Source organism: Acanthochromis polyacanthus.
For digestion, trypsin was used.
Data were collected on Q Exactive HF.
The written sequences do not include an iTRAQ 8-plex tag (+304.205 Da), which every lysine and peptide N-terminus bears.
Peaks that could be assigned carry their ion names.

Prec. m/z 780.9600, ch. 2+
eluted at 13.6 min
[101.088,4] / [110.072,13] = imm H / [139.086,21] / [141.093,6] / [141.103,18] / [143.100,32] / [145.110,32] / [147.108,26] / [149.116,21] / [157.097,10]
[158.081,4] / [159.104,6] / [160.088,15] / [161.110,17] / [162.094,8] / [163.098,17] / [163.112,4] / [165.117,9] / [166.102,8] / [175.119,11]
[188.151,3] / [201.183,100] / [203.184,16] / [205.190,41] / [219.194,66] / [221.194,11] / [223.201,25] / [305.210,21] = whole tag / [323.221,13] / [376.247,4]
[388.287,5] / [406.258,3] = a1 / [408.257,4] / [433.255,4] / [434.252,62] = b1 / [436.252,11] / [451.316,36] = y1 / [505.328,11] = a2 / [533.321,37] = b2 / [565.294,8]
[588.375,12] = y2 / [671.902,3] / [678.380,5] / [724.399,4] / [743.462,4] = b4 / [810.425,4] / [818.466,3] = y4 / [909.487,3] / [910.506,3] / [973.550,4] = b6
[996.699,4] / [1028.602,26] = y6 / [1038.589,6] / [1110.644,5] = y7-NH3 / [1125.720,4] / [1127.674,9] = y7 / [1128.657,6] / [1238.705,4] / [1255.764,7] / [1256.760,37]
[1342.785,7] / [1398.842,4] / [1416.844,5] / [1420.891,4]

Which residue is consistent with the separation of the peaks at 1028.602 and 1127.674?
The residue matching the gap of 99.072 is valine (V), residue mass 99.068.

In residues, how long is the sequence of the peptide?
Its length is 8 residues.

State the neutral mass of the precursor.
Multiplying (m/z − 1.00728) by 2 gives a neutral mass of 1559.905 Da.

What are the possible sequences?
EVPITEHK
Reliability: 99%

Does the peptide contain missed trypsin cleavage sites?
No missed sites.

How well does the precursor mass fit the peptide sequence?
Expected m/z 780.9639; deviation -5.0 ppm.

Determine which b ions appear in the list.
b1, b2, b4 and b6.

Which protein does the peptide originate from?
Sodium/potassium-transporting ATPase subunit alpha (A0A3Q1FJW8), residues 37 to 44; the same sequence is also encoded elsewhere (other genes: 1).